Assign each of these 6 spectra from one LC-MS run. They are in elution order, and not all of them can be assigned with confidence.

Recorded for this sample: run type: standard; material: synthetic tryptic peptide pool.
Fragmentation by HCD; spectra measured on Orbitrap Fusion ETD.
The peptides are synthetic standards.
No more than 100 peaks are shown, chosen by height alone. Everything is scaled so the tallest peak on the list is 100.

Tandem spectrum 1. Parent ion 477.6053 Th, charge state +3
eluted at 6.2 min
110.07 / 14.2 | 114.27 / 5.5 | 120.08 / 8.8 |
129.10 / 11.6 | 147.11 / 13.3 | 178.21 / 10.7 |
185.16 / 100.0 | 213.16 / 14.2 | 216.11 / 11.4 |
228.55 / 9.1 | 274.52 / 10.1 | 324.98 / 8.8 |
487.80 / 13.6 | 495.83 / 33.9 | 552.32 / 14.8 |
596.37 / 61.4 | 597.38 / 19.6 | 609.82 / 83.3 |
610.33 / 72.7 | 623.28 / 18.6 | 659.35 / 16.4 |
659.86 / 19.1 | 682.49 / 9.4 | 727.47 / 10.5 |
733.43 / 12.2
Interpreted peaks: 147.11 is y1 +K; 596.37 is y6; 733.43 is y7 +H; 487.80 is y10(2+) +AGL; 552.32 is y11(2+) +E; 609.82 is y12(2+) +D; 659.35 is y13(2+) +V; 213.16 is b2 +LV; 129.10 is y1-H2O; 185.16 is a2; 110.07 is immonium H; 597.38 is y6 13C; 610.33 is y12(2+) 13C; 659.86 is y13(2+) 13C
Potential peptides:
1. LVDEAGLHPPALAK: very strong, 99%
Calculated monoisotopic mass: 1429.7929 Da | Precursor mass error: +0.8 ppm | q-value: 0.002 | Measured neutral mass: 1429.794 Da | Specificity: one end was not made by the enzyme

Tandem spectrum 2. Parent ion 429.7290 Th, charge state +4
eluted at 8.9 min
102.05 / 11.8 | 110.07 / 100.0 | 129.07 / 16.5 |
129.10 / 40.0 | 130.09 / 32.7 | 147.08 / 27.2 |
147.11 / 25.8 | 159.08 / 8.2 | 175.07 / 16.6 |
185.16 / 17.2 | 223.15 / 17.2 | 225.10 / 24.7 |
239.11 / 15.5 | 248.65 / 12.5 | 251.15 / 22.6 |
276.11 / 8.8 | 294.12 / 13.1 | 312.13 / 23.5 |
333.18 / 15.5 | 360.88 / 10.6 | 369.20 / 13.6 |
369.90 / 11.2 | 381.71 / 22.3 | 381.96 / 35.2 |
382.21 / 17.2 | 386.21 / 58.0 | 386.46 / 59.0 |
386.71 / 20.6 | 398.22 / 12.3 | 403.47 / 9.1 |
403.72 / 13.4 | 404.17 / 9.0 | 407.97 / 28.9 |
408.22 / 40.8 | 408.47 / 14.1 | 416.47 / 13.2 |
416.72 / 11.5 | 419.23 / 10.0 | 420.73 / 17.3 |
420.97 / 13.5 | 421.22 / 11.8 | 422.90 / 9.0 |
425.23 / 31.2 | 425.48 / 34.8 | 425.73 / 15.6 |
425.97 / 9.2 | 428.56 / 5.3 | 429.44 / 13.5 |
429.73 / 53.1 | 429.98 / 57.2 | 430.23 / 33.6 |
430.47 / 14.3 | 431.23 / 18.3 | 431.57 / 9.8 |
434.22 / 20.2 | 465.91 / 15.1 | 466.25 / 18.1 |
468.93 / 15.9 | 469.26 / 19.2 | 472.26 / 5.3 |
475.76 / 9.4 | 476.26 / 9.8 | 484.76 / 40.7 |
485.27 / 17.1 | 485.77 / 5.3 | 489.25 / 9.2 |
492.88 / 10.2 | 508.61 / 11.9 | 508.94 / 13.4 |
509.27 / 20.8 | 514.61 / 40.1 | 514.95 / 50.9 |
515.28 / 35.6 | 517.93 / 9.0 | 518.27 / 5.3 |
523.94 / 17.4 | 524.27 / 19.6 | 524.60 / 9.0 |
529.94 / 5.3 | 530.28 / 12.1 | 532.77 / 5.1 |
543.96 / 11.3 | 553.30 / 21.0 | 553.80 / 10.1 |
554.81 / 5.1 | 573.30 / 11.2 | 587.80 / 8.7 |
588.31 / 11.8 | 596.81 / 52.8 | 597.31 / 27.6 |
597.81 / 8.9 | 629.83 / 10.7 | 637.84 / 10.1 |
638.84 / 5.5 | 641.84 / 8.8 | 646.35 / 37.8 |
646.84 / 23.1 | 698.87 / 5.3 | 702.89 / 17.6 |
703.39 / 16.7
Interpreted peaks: 147.11 is y1 +K; 333.18 is y3 +GE; 434.22 is y4 +T; 420.73 is y7(2+) +RIH; 484.76 is y8(2+) +Q; 553.30 is y9(2+) +H; 369.20 is y9(3+); 596.81 is y10(2+) +S; 398.22 is y10(3+); 646.35 is y11(2+) +V; 702.89 is y12(2+) +L; 468.93 is y12(3+); 514.61 is y13(3+) +H; 386.21 is y13(4+); 407.97 is y14(4+) +S; 175.07 is b2 +SS; 312.13 is b3 +H; 573.30 is b10(2+); 641.84 is b11(2+) +H; 523.94 is b14(3+) +TGE; 129.10 is y1-H2O; 130.09 is y1-NH3; 475.76 is y8-H2O(2+); 476.26 is y8-NH3(2+); 587.80 is y10-H2O(2+); 588.31 is y10-NH3(2+); 637.84 is y11-NH3(2+); 294.12 is b3-H2O; 147.08 is a2; 425.48 is prec-NH3(4+); 429.73 is prec(4+); 159.08 is internal-TG; 223.15 is internal-HL-CO; 225.10 is internal-SH; 239.11 is internal-HT; 251.15 is internal-HL; 102.05 is immonium E; 110.07 is immonium H; 386.46 is y13(4+) 13C; 386.71 is y13(4+) 13C2; 408.22 is y14(4+) 13C; 408.47 is y14(4+) 13C2; 421.22 is y7(2+) 13C; 425.73 is prec-NH3(4+) 13C; 425.97 is prec-NH3(4+) 13C2; 429.98 is prec(4+) 13C; 430.23 is prec(4+) 13C2; 430.47 is prec(4+) 13C3; 469.26 is y12(3+) 13C; 485.27 is y8(2+) 13C; 485.77 is y8(2+) 13C2; 514.95 is y13(3+) 13C; 515.28 is y13(3+) 13C2; 524.27 is b14(3+) 13C; 524.60 is b14(3+) 13C2; 553.80 is y9(2+) 13C; 597.31 is y10(2+) 13C; 597.81 is y10(2+) 13C2; 646.84 is y11(2+) 13C; 703.39 is y12(2+) 13C
Potential peptides:
1. SSHLVSHQRIHTGEK: very strong, 99%
Calculated monoisotopic mass: 1714.8863 Da | Precursor mass error: +0.3 ppm | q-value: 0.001 | Measured neutral mass: 1714.887 Da | Specificity: one end was not made by the enzyme

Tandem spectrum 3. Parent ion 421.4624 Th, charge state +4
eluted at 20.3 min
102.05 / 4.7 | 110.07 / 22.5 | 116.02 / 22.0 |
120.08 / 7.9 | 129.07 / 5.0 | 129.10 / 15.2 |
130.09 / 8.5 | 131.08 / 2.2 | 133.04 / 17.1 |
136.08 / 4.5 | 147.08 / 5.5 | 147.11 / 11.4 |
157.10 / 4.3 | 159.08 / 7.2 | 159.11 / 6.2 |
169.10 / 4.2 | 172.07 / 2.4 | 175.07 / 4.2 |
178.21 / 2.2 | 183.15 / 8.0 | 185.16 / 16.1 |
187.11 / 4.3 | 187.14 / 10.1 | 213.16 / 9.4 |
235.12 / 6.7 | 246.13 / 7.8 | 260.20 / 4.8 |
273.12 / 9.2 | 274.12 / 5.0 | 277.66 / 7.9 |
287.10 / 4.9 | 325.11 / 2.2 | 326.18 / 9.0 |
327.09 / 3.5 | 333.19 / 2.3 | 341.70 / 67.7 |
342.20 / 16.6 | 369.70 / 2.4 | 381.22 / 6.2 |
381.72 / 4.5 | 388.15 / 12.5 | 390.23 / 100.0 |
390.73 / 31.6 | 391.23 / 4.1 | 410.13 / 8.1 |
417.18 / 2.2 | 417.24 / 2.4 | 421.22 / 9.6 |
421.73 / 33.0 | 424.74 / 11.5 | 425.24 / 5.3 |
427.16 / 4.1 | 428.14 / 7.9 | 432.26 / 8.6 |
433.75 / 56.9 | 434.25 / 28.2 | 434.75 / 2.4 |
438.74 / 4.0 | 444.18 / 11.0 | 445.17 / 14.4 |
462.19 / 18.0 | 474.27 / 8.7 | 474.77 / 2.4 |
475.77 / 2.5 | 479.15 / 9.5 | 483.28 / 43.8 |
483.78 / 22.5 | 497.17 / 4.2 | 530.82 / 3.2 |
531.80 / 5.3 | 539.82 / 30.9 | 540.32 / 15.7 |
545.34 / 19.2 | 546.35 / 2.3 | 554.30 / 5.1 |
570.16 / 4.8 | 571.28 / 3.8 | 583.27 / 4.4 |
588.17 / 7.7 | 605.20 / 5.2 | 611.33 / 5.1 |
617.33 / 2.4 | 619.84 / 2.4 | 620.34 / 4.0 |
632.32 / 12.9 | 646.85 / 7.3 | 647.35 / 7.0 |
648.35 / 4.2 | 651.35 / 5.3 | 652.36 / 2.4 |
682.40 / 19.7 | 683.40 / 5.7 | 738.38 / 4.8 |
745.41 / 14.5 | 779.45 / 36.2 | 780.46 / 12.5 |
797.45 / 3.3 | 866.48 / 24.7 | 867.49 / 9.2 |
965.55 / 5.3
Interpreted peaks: 147.11 is y1 +K; 432.26 is y3 +RE; 545.34 is y4 +I; 682.40 is y5 +H; 341.70 is y5(2+); 779.45 is y6 +P; 390.23 is y6(2+); 866.48 is y7 +S; 433.75 is y7(2+); 965.55 is y8 +V; 483.28 is y8(2+); 539.82 is y9(2+) +L; 619.84 is y10(2+) +C[+57.0215]; 648.35 is y11(2+) +G; 159.08 is b2 +TG; 273.12 is b3 +N; 388.15 is b4 +N[+0.9840]; 445.17 is b5 +G; 605.20 is b6 +C[+57.0215]; 129.10 is y1-H2O; 130.09 is y1-NH3; 333.19 is y5-NH3(2+); 381.22 is y6-H2O(2+); 424.74 is y7-H2O(2+); 474.27 is y8-H2O(2+); 611.33 is y10-NH3(2+); 427.16 is b5-H2O; 428.14 is b5-NH3; 588.17 is b6-NH3; 131.08 is a2; 417.18 is a5; 159.11 is internal-VS-CO; 169.10 is internal-VS-H2O; 172.07 is internal-GN; 185.16 is internal-LV-CO; 187.11 is internal-VS; 213.16 is internal-LV; 235.12 is internal-PH; 246.13 is internal-C[+57.0215]L-CO; 274.12 is internal-C[+57.0215]L; 287.10 is internal-GNN[+0.9840]; 421.22 is internal-VSPH; 102.05 is immonium E; 110.07 is immonium H; 133.04 is immonium C(cam); 342.20 is y5(2+) 13C; 381.72 is y6-H2O(2+) 13C; 390.73 is y6(2+) 13C; 391.23 is y6(2+) 13C2; 425.24 is y7-H2O(2+) 13C; 434.25 is y7(2+) 13C; 434.75 is y7(2+) 13C2; 474.77 is y8-H2O(2+) 13C; 483.78 is y8(2+) 13C; 540.32 is y9(2+) 13C; 546.35 is y4 13C; 683.40 is y5 13C; 780.46 is y6 13C; 867.49 is y7 13C
Potential peptides:
1. TGNN[+0.9840]GC[+57.0215]LVSPHIREK: strong, 90%
2. TGN[+0.9840]NGC[+57.0215]LVSPHIREK: very weak, 5%
These differ only in where the modification sits.
Calculated monoisotopic mass: 1681.8206 Da | Precursor mass error: -0.1 ppm | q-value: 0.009 | Measured neutral mass: 1681.820 Da

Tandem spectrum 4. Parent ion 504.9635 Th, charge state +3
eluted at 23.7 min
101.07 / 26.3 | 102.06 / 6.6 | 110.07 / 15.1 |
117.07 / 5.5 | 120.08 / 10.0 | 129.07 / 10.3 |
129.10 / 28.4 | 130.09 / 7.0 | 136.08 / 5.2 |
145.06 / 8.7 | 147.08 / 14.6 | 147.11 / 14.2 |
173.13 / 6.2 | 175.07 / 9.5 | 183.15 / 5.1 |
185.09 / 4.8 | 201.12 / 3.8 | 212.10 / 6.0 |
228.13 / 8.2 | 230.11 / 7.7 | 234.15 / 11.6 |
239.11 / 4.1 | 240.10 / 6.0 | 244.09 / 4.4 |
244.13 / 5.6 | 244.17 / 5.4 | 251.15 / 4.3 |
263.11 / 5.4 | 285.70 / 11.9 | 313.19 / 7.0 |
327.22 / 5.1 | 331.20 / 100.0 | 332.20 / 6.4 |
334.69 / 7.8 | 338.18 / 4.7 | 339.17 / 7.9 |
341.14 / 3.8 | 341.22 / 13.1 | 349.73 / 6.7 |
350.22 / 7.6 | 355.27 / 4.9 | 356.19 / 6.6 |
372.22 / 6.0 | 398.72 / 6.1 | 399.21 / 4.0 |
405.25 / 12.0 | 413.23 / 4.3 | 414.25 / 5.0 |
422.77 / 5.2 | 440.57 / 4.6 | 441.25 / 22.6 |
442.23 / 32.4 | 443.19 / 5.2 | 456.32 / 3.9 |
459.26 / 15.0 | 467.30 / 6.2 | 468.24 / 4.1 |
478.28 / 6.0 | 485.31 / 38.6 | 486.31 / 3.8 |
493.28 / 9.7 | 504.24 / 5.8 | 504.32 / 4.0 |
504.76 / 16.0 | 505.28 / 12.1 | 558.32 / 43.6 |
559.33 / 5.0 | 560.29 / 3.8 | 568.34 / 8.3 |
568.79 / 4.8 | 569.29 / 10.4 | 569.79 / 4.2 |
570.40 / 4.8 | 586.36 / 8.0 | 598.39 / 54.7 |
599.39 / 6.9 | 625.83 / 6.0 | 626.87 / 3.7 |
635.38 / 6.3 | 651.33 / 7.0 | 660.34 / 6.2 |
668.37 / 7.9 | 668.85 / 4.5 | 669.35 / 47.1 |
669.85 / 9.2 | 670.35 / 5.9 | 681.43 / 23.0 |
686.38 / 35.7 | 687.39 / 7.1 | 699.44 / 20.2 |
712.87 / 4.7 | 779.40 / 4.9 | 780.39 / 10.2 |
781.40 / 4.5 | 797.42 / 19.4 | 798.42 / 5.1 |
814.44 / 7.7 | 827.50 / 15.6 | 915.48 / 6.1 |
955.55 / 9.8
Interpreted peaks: 147.11 is y1 +K; 234.15 is y2 +S; 331.20 is y3 +P; 459.26 is y4 +Q; 558.32 is y5 +V; 686.38 is y6 +Q; 814.44 is y7 +Q; 915.48 is y8 +T; 635.38 is y11(2+) +KII; 145.06 is b2 +SG; 244.13 is b3 +V; 372.22 is b4 +K; 485.31 is b5 +I; 598.39 is b6 +I; 699.44 is b7 +T; 350.22 is b7(2+); 827.50 is b8 +Q; 414.25 is b8(2+); 955.55 is b9 +Q; 478.28 is b9(2+); 129.10 is y1-H2O; 130.09 is y1-NH3; 313.19 is y3-H2O; 441.25 is y4-H2O; 442.23 is y4-NH3; 668.37 is y6-H2O; 669.35 is y6-NH3; 334.69 is y6-H2O(2+); 797.42 is y7-NH3; 398.72 is y7-H2O(2+); 399.21 is y7-NH3(2+); 626.87 is y11-NH3(2+); 467.30 is b5-H2O; 681.43 is b7-H2O; 341.22 is b7-H2O(2+); 405.25 is b8-H2O(2+); 117.07 is a2; 570.40 is a6; 185.09 is internal-PS; 212.10 is internal-TQ-H2O; 228.13 is internal-QV; 230.11 is internal-TQ; 355.27 is internal-KII; 356.19 is internal-QQV; 456.32 is internal-KIIT; 101.07 is immonium Q; 332.20 is y3 13C; 486.31 is b5 13C; 559.33 is y5 13C; 599.39 is b6 13C; 670.35 is y6-NH3 13C; 687.39 is y6 13C; 798.42 is y7-NH3 13C
Potential peptides:
1. SGVKIITQQVQPSK: very strong, 99%
Calculated monoisotopic mass: 1511.8671 Da | Precursor mass error: +1.0 ppm | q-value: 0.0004 | Measured neutral mass: 1511.869 Da | Specificity: one end was not made by the enzyme

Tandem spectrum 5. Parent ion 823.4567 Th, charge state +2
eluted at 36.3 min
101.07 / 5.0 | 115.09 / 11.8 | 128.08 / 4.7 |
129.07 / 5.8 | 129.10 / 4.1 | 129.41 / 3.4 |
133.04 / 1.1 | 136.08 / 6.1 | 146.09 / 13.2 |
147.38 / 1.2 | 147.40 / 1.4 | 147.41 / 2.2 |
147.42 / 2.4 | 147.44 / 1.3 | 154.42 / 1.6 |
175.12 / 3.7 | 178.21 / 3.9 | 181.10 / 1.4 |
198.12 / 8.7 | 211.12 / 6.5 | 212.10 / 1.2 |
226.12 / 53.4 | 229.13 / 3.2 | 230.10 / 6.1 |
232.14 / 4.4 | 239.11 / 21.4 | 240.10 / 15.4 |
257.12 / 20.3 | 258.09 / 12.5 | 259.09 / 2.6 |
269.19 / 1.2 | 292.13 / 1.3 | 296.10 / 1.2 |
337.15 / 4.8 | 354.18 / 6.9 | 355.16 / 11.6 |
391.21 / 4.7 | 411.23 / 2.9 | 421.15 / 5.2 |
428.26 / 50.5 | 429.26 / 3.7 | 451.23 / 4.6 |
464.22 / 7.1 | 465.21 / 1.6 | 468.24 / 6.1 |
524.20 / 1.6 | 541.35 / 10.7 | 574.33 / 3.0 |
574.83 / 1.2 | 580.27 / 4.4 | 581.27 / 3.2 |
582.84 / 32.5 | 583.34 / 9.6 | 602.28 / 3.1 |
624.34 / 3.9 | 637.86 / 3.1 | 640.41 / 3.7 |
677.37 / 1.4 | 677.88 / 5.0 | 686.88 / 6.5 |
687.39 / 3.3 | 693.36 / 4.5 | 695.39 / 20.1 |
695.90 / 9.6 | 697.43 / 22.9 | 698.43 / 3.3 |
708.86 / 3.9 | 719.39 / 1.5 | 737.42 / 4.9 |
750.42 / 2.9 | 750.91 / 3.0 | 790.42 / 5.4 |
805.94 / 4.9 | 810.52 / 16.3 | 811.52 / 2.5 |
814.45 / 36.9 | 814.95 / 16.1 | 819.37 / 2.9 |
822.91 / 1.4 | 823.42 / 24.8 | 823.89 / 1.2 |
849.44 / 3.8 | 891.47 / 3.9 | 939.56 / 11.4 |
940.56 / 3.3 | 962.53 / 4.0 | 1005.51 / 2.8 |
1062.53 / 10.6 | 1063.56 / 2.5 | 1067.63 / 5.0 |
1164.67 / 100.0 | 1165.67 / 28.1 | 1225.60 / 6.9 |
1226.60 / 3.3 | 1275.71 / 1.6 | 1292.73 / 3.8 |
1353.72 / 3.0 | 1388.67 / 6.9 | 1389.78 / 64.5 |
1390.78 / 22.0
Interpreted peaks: 232.14 is y2 +RG; 1292.73 is y13; 1389.78 is y14 +P; 695.39 is y14(2+); 129.07 is b2 +AG; 411.23 is b5 +KPG; 849.44 is b9; 1275.71 is y13-NH3; 637.86 is y13-H2O(2+); 686.88 is y14-NH3(2+); 750.42 is y15-H2O(2+); 750.91 is y15-NH3(2+); 101.07 is a2; 814.45 is prec-H2O(2+); 687.39 is y14-NH3(2+) 13C; 695.90 is y14(2+) 13C; 814.95 is prec-H2O(2+) 13C; 1390.78 is y14 13C
Potential peptides:
1. AGKPGPRGQRGPTGPRG: weak, 40%
2. AGELGFLAQPLGAFVR: very weak, 25%
More than one peptide fits the precursor and some of the fragments.
Measured neutral mass: 1644.899 Da

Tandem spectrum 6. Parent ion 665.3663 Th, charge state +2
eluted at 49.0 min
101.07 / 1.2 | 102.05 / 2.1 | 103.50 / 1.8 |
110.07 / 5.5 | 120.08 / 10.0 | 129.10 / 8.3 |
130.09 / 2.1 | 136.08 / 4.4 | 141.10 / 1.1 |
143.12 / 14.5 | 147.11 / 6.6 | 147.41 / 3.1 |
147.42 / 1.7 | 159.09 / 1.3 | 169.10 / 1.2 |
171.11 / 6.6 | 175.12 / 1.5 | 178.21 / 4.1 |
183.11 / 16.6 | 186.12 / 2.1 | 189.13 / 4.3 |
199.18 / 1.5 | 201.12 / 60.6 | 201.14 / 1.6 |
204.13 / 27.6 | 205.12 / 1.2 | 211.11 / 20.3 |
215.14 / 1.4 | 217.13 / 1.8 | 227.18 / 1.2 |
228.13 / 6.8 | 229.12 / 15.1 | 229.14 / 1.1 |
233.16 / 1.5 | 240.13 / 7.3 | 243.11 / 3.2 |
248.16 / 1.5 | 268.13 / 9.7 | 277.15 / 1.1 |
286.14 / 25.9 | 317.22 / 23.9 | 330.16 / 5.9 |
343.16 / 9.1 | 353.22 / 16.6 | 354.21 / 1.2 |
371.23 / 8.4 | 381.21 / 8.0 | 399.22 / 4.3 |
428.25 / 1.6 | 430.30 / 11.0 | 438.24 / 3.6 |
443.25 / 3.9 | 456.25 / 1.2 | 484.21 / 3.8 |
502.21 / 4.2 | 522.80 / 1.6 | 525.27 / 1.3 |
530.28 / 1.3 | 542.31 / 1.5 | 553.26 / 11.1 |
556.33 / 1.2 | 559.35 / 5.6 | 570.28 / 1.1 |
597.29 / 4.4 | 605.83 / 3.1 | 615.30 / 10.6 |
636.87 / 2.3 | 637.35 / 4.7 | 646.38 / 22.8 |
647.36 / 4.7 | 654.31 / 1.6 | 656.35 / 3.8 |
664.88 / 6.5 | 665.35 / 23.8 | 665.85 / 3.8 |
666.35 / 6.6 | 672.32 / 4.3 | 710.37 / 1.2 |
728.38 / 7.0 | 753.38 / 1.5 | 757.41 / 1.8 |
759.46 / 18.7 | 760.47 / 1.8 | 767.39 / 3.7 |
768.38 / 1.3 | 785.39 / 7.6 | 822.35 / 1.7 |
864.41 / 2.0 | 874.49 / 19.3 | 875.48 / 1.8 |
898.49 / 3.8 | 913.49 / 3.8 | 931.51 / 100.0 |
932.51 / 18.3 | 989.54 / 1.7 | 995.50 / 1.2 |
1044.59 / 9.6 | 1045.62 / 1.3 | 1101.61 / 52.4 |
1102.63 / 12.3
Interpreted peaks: 147.11 is y1 +K; 204.13 is y2 +G; 317.22 is y3 +I; 430.30 is y4 +I; 559.35 is y5 +E; 646.38 is y6 +S; 759.46 is y7 +L; 874.49 is y8 +D; 931.51 is y9 +G; 1044.59 is y10 +L; 522.80 is y10(2+); 1101.61 is y11 +G; 229.12 is b2 +EV; 286.14 is b3 +G; 399.22 is b4 +L; 456.25 is b5 +G; 129.10 is y1-H2O; 130.09 is y1-NH3; 186.12 is y2-H2O; 371.23 is y7-H2O(2+); 913.49 is y9-H2O; 211.11 is b2-H2O; 268.13 is b3-H2O; 381.21 is b4-H2O; 438.24 is b5-H2O; 553.26 is b6-H2O; 753.38 is b8-H2O; 995.50 is b10-H2O; 102.05 is a1; 201.12 is a2; 428.25 is a5; 656.35 is prec-H2O(2+); 143.12 is internal-GL-CO; 171.11 is internal-GL; 199.18 is internal-II-CO; 227.18 is internal-II; 228.13 is internal-GLG; 330.16 is internal-LSE; 343.16 is internal-GLGD; 443.25 is internal-LSEI; 229.14 is internal-GLG 13C; 760.47 is y7 13C; 875.48 is y8 13C; 932.51 is y9 13C; 1102.63 is y11 13C
Potential peptides:
1. EVGLGDLSEIIGK: very strong, 99%
Calculated monoisotopic mass: 1328.7187 Da | Precursor mass error: -0.5 ppm | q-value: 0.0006 | Measured neutral mass: 1328.718 Da | Specificity: one end was not made by the enzyme